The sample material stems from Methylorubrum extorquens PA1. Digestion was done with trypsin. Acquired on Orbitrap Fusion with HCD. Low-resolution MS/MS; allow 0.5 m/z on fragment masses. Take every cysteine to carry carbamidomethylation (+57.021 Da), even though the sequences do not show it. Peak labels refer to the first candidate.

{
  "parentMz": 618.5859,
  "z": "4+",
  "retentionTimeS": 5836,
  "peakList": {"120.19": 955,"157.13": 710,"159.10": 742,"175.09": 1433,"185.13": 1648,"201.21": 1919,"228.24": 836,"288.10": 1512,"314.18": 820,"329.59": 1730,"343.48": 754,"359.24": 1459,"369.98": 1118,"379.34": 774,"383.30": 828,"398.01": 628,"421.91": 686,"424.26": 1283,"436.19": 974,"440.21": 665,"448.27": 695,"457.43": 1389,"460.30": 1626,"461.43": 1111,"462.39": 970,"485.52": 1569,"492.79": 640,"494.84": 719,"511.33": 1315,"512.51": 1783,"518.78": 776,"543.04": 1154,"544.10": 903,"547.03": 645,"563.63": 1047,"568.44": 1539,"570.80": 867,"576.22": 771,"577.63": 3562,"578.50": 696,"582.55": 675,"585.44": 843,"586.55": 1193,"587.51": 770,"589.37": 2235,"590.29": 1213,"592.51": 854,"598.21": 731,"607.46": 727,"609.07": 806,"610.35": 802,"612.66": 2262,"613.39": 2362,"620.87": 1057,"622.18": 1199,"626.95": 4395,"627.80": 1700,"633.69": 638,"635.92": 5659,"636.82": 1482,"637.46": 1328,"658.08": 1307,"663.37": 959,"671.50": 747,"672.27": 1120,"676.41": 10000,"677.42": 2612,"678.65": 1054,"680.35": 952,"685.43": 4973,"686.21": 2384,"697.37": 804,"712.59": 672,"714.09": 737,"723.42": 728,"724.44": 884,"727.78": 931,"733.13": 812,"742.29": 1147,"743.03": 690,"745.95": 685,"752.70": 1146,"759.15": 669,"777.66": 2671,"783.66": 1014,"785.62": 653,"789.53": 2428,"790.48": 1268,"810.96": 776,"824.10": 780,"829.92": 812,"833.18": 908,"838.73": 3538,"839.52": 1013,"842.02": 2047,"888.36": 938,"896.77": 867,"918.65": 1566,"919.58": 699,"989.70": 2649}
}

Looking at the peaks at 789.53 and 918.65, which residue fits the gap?
Peak-to-peak difference 129.12; matches glutamate (E), residue mass 129.04.

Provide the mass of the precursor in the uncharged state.
The calculation (m/z − 1.00728) × 4 returns 2470.314 Da.

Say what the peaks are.
157.13,y1-H2O
175.09,y1
288.10,y2
359.24,y3
460.30,y4
577.63,b11-H2O++
586.55,b11++
589.37,y5
626.95,b12-H2O++
635.92,b12++
676.41,y6
677.42,y6 isotope
685.43,b13++
712.59,b6
742.29,b14++
777.66,b15++
789.53,y7
790.48,y7 isotope
842.02,b16++
918.65,y8
919.58,y8 isotope
989.70,y9

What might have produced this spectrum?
{"KMDHSLGTLTSVVLAEISETAIR": "99%"}

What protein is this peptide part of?
Crp/Fnr family transcriptional regulator (BK022_05920, A0A1S1P8P8), residues 89 to 111.